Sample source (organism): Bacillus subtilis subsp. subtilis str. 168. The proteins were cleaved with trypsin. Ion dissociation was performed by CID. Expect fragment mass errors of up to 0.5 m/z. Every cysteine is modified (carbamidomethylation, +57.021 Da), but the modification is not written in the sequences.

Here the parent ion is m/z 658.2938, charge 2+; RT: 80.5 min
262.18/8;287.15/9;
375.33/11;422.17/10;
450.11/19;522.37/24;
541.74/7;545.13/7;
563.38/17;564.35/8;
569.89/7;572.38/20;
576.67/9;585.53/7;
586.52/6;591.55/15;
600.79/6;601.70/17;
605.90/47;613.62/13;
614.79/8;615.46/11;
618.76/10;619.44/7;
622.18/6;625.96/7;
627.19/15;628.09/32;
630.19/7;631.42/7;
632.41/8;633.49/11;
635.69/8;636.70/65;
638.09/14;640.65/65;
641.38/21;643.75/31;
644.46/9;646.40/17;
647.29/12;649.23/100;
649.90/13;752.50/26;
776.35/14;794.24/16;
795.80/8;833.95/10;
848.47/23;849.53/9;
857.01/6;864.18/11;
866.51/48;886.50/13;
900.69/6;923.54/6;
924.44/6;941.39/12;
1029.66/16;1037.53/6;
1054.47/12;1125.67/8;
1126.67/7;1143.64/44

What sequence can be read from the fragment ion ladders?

The neutral mass of the precursor (m/z 658.2938, 2+) is 1314.573 Da.

y series, C-terminal residue first, counted from water plus a proton (19.018):
y2 262.18: +243.16 = possibly D + K/Q, or E + N, or G + W, or R + S
y3 375.33: +113.15 = L/I
y4 522.37: +147.04 = F
y6 752.50: +230.13 = possibly D + D, or E + T, or M + V
y7 866.51: +114.01 = N
y8 1029.66: +163.15 = Y
y9 1143.64: +113.98 = N
Between the last y ion and the whole peptide (MH+): 171.94 = possibly A + T, or D + G

From the N-terminus, the b series, with one proton (1.007) as its origin:
b ion 287.15: +286.14 = a stretch that the mass alone does not identify
b ion 450.11: +162.96 = Y
b ion 794.24: +344.13 = a stretch that the mass alone does not identify
b ion 941.39: +147.15 = F
b ion 1054.47: +113.08 = L/I
Beyond the last b ion, up to the whole peptide (MH+, less water): 243.10 = possibly D + K/Q, or E + N, or G + W, or R + S

So far the sequence reads [171.94 Da]NYN[230.13 Da]FL[243.16 Da], with masses in place of the unread parts. Any L could be I.

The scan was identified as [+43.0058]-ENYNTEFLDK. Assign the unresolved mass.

- [+43.0058]-E: calculated 172.048, observed 171.94
- TE: calculated 230.090, observed 230.13
- DK: calculated 243.122, observed 243.16
Peptide mass: 1314.573 Da (calculated).

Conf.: 0.90
Labelled peaks: 649.23 [precursor-H2O(2+)]; 866.51 [y7]; 1143.64 [y9]; 752.50 [y6]; 522.37 [y4]; 848.47 [y7-H2O]; 572.38 [y9(2+)]; 450.11 [b3]; 1029.66 [y8]; 794.24 [b6]; 776.35 [b6-H2O]; 1054.47 [b8]; 941.39 [b7]; 375.33 [y3]; 422.17 [a3]; 849.53 [y7-H2O M+1]; 287.15 [b2]; 262.18 [y2]; 1037.53 [b8-NH3]; 924.44 [b7-NH3]; 923.54 [b7-H2O]